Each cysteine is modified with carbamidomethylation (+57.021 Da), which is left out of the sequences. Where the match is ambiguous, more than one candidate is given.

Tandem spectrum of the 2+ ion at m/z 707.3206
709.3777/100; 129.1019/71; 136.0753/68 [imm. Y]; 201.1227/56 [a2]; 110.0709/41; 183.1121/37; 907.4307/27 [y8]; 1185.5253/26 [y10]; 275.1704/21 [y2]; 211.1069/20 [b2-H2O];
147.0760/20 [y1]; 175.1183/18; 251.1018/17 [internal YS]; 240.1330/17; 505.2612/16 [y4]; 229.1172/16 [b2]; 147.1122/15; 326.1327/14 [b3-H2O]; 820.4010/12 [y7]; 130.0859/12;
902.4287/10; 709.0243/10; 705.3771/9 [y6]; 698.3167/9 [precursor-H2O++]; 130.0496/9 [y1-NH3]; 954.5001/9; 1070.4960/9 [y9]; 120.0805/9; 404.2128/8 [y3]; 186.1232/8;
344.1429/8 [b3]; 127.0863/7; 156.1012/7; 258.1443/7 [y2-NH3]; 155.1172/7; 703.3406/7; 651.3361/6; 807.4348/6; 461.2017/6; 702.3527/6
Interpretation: EVDYSDSLTEKQ
Confidence in the match: very high
Not ruled out: none in contention
Precursor mass error: -2.9 ppm
Matched intensity: 48%
Protein match: SWI/SNF-related matrix-associated actin-dependent regulator of chromatin subfamily A member 4 (SMARCA4, P51532)
Location: 1376-1387
Taxon: Homo sapiens
Specificity: one end was not made by the enzyme

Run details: The specimen is from Homo sapiens. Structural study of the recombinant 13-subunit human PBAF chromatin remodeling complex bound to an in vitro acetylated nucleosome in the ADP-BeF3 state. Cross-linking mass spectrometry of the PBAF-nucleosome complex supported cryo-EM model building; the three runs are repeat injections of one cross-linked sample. Experimental condition: strain: Expi293F; material: purified recombinant PBAF complex bound to acetylated nucleosome; treatment: DSS cross-linking with ADP-BeF3. The proteins underwent trypsin digestion. Measured on Q Exactive (HCD).